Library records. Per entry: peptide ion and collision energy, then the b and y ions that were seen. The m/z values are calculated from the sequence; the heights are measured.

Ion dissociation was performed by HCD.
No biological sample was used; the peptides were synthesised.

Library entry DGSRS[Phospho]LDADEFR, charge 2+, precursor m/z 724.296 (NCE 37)
- 173.056 | 6 b2
- 175.119 | 59 y1
- 322.187 | 100 y2
- 416.189 | 27 b4
- 451.230 | 70 y3
- 566.257 | 12 y4
- 637.294 | 74 y5
- 666.783 | 53 y11++
- 752.321 | 29 y6
- 811.298 | 10 b7
- 865.405 | 22 y7
- 882.335 | 13 b8
- 997.362 | 8 b9

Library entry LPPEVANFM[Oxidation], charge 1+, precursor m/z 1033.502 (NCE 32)
- 166.053 | 13 y1
- 211.144 | 64 b2
- 308.197 | 7 b3
- 313.122 | 45 y2
- 427.165 | 10 y3
- 437.239 | 47 b4
- 498.202 | 13 y4
- 536.308 | 76 b5
- 597.270 | 8 y5
- 607.345 | 65 b6
- 721.388 | 31 b7
- 823.365 | 31 y7
- 868.456 | 29 b8
- 920.418 | 100 y8

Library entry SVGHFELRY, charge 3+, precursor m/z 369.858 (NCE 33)
- 182.081 | 3 y1
- 187.108 | 4 b2
- 338.182 | 4 y2
- 364.192 | 2 y5++
- 432.722 | 22 y6++
- 451.266 | 34 y3
- 461.233 | 15 y7++
- 510.767 | 2 y8++
- 580.309 | 30 y4
- 727.377 | 100 y5
- 864.436 | 2 y6
- 921.458 | 3 y7

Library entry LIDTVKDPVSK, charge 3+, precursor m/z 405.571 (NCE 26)
- 147.113 | 7 y1
- 215.637 | 2 y4++
- 227.175 | 11 b2
- 234.145 | 23 y2
- 333.213 | 2 y3
- 337.198 | 3 y6++
- 342.202 | 2 b3
- 386.732 | 6 y7++
- 430.266 | 47 y4
- 437.256 | 19 y8++
- 443.250 | 2 b4
- 494.769 | 100 y9++
- 545.293 | 11 y5
- 551.311 | 80 y10++
- 673.388 | 13 y6
- 772.456 | 5 y7
- 873.504 | 3 y8
- 988.531 | 2 y9

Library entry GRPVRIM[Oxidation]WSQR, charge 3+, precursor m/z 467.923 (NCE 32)
- 175.119 | 57 y1
- 214.130 | 41 b2
- 283.680 | 22 b5++
- 288.648 | 2 y4++
- 303.178 | 10 y2
- 390.210 | 37 y3
- 410.251 | 10 b4
- 413.739 | 6 b7++
- 496.758 | 6 y7++
- 506.779 | 4 b8++
- 546.293 | 12 y8++
- 550.295 | 16 b9++
- 576.289 | 57 y4
- 594.819 | 100 y9++
- 614.324 | 20 b10++
- 723.324 | 10 y5
- 836.408 | 6 y6

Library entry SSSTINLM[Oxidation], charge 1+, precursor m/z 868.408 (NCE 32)
- 166.053 | 99 y1
- 175.071 | 22 b2
- 262.103 | 4 b3
- 279.137 | 100 y2
- 363.151 | 28 b4
- 393.180 | 65 y3
- 476.235 | 21 b5
- 506.264 | 14 y4
- 590.278 | 18 b6
- 703.362 | 38 b7

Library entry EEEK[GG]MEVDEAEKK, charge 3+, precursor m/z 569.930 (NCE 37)
- 147.113 | 19 y1
- 238.147 | 3 y4++
- 259.092 | 11 b2
- 275.208 | 57 y2
- 302.669 | 2 y5++
- 360.182 | 6 y6++
- 404.250 | 15 y3
- 409.716 | 6 y7++
- 475.287 | 40 y4
- 539.758 | 3 y9++
- 604.330 | 43 y5
- 630.273 | 3 b4
- 719.357 | 100 y6
- 761.313 | 3 b5
- 818.425 | 40 y7
- 890.356 | 4 b6
- 947.468 | 24 y8
- 1078.509 | 19 y9

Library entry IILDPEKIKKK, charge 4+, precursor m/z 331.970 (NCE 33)
- 147.113 | 66 y1
- 227.175 | 28 b2
- 275.208 | 33 y2
- 290.864 | 10 y7+++
- 322.745 | 4 y5++
- 387.266 | 5 y6++
- 403.303 | 26 y3
- 405.242 | 3 b7++
- 435.792 | 100 y7++
- 493.306 | 12 y8++
- 516.387 | 27 y4
- 549.848 | 3 y9++
- 644.482 | 31 y5
- 773.524 | 26 y6
- 870.577 | 16 y7
- 985.604 | 3 y8

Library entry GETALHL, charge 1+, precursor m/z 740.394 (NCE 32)
- 187.071 | 3 b2
- 269.161 | 100 y2
- 288.119 | 12 b3
- 359.156 | 17 b4
- 382.245 | 14 y3
- 453.282 | 5 y4
- 472.240 | 9 b5
- 554.330 | 6 y5
- 609.299 | 27 b6